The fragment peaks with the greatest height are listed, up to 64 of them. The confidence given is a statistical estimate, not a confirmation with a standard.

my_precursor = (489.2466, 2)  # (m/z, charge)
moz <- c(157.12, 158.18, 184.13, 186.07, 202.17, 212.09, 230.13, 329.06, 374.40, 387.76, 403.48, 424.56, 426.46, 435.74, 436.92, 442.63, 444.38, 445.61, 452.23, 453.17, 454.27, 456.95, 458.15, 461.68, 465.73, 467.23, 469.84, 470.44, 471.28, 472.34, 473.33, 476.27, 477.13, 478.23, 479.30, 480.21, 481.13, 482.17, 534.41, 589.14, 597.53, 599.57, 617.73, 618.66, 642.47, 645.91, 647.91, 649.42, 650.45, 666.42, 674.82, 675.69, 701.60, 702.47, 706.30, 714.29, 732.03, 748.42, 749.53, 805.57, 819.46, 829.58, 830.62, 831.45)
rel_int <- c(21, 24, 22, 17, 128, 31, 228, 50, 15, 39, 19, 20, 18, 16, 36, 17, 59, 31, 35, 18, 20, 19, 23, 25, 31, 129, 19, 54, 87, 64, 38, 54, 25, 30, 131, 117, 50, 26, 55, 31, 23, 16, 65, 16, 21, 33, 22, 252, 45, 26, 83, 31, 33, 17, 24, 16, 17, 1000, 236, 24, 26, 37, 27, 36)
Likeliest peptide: [Carbamidomethyl]-TAVDC[Carbamidomethyl]GAVK
Estimated confidence: likely
Could also be: -
Observed mass: 976.479 Da
Matched peaks: 534.41: y5; 649.42: y6; 748.42: y7; 819.46: y8; 230.13: b2; 444.38: b4; 831.45: b8; 212.09: b2-18; 202.17: a2; 650.45: y6+i; 749.53: y7+i

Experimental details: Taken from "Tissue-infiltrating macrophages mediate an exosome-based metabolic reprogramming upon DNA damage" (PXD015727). The sample is from Mus musculus. Recorded for this sample: run type: fraction series; material: bone marrow-derived macrophage conditioned medium; medium: serum-free medium; time: 24 hours culture; extract: SDS-PAGE gel slices, in-gel trypsin digest. The digest was prepared with trypsin. MS/MS acquired on LTQ Orbitrap. The fragment scans are low resolution (about ±0.5 m/z).